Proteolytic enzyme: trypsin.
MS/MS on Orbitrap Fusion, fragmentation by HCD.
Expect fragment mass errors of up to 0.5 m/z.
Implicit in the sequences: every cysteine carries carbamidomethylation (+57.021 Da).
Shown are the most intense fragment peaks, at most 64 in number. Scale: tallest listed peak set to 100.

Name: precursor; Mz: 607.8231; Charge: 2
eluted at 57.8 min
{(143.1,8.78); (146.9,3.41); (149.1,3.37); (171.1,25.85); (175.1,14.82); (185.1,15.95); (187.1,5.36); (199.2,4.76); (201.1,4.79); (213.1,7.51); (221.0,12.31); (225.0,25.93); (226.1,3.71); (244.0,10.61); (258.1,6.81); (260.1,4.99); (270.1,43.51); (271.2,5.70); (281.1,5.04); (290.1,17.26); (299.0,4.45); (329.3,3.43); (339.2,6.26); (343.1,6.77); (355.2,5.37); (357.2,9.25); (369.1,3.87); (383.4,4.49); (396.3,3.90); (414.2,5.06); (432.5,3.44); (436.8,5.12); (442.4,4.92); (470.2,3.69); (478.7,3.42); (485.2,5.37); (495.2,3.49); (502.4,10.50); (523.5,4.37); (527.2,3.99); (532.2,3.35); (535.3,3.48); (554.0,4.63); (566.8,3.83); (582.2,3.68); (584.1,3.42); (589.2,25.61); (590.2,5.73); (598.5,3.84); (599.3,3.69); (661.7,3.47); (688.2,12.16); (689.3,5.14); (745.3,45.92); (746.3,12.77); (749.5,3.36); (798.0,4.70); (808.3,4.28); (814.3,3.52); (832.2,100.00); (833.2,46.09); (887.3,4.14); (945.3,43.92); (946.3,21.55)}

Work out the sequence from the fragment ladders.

From precursor m/z 607.8231 and charge 2+, the neutral mass comes to 1213.632 Da.

y fragments, read from the C-terminus, starting with one water and one proton (19.018):
y1 175.1: +156.1 = R
y2 290.1: +115.0 = D
y4 502.4: +212.3 = a gap (could be D + P, or L/I + V, in either order)
y5 589.2: +86.8 = S
y6 688.2: +99.0 = V
y7 745.3: +57.1 = G
y8 832.2: +86.9 = S
y9 945.3: +113.1 = L/I
From the final y ion to the full peptide (MH+): 269.3 = a gap (could be L/I + R, in either order)

b series, read from the N-terminus, starting from a proton (1.007):
b2 171.1: +170.1 = a gap (could be A + V, or G + L/I, in either order)
b3 270.1: +99.0 = V
b5 470.2: +200.1 = a gap (could be A + E, or L/I + S, or T + V, in either order)
b6 527.2: +57.0 = G

So far the sequence reads <170.1>VLSGVS<212.3>DR, with masses in place of the unread parts. Leu and Ile weigh the same, so both are written L.

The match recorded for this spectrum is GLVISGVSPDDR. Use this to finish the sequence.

170.1: GL, 170.106 by calculation
212.3: PD, 212.080 by calculation
Whole peptide: calculated 1213.630 Da, measured 1213.632.

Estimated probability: 99%
Marked peaks:
832.2 y8
833.2 y8 13C
745.3 y7
945.3 y9
270.1 b3
171.1 b2
589.2 y5
946.3 y9 13C
290.1 y2
175.1 y1
746.3 y7 13C
688.2 y6
502.4 y4
143.1 a2
590.2 y5 13C
355.2 a4
485.2 y4-NH3
689.3 y6 13C
527.2 b6
470.2 b5
814.3 y8-H2O